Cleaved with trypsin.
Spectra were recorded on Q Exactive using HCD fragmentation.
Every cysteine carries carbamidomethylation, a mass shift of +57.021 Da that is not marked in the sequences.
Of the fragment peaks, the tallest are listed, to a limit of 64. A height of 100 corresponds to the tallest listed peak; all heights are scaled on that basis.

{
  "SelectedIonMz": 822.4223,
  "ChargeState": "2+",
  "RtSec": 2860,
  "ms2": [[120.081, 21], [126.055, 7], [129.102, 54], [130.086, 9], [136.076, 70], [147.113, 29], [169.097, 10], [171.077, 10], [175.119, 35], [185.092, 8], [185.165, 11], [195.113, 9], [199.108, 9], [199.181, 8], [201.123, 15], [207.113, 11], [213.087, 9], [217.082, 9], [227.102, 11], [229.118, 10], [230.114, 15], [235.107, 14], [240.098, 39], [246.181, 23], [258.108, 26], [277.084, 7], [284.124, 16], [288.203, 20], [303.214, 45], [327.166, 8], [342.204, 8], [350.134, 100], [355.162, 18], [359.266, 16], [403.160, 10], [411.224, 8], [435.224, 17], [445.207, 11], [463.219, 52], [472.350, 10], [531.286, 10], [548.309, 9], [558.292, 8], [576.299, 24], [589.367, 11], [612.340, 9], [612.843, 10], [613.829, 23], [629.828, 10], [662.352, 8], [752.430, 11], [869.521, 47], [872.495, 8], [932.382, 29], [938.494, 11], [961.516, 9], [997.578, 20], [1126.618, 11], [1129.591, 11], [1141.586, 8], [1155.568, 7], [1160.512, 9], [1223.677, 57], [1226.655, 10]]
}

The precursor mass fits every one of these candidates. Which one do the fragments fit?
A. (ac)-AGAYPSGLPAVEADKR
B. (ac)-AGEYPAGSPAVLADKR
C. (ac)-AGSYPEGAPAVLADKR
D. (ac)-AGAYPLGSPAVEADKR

Answer: C
The matched b and y ions number 4 for A, 5 for B, 10 for C and 4 for D.

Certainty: 0.99
What each peak is: 175.12: y1; 303.21: y2; 869.52: y8; 997.58: y10; 1126.62: y11; 1223.68: y12; 612.34: y12++; 171.08: b2; 258.11: b3; 1155.57: b12; 240.10: b3-H2O; 403.16: b4-H2O; 230.11: a3; 284.12: int. PEG; 355.16: int. PEGA; 136.08: imm. Y; 612.84: y12++ M+1
Likely co-fragmented peptide: IRCEEEDVEM(ox)SEDAYTVLTR (3+), giving 589.37: y5; 752.43: y6; 932.38: b7; 938.49: y8